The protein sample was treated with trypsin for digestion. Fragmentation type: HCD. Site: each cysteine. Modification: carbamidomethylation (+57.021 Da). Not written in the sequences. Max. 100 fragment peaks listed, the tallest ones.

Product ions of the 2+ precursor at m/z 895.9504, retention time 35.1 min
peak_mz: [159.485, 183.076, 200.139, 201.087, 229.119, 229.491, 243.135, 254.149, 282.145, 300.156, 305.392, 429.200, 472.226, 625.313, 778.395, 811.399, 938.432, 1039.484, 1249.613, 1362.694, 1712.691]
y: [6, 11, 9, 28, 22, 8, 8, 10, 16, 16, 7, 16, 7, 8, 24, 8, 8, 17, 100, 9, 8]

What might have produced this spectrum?
* EAVELPLTCPELYEK, firm

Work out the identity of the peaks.
1249.613 y10, 201.087 b2, 778.395 y6, 229.119 internal-VE, 1039.484 y8, 429.200 b4, 282.145 b3-18, 300.156 b3, 183.076 b2-18, 1362.694 y11, 938.432 y7, 625.313 y10^2, 243.135 internal-EL, 472.226 internal-PLTC